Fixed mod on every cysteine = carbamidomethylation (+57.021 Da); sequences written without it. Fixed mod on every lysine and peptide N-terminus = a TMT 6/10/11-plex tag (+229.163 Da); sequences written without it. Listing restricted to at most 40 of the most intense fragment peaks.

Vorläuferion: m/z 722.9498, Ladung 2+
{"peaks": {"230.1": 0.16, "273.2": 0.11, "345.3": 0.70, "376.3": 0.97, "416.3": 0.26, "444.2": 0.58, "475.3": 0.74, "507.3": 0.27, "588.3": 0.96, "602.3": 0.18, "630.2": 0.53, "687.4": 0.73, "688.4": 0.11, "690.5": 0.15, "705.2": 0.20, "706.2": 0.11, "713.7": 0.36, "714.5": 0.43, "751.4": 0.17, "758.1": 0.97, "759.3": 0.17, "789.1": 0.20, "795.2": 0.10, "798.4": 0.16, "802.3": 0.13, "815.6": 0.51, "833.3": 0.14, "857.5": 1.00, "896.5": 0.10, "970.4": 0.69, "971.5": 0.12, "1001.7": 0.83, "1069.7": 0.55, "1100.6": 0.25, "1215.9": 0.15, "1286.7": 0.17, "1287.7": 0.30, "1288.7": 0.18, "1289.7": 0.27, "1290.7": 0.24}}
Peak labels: 376.3 y1 | 475.3 y2 | 588.3 y3 | 687.4 y4 | 815.6 y5 | 1001.7 y6 | 1100.6 y7 | 345.3 b1 | 444.2 b2 | 630.2 b3 | 758.1 b4 | 857.5 b5 | 970.4 b6 | 1069.7 b7 | 798.4 y5-NH3 | 416.3 a2 | 602.3 a3 | 713.7 p-H2O²⁺ | 688.4 y4 iso1 | 759.3 b4 iso1 | 971.5 b6 iso1
Best match: DVWQVIVK
Confidence: 99%
PTMs: only the fixed ones | Calculated mass: 1443.8855 Da | Mass error: -0.3 ppm | Share of listed intensity explained: 76% | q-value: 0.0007 | Taxon: Homo sapiens | Neutral mass: 1443.885 Da | Residues whose order the peaks leave open: none

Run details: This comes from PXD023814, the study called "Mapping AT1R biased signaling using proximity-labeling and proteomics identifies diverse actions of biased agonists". The sample was obtained from Homo sapiens. Sample conditions: material: cells (streptavidin-enriched proximity-labeled proteins); genotype: doxycycline-inducible AT1R-APEX overexpression; extract: biotin-streptavidin enrichment; method: TMT multiplexed labeling, Orbitrap. The digestion used trypsin. Precursor fragmentation: CID. MS2 resolution: low (0.5 m/z tolerance).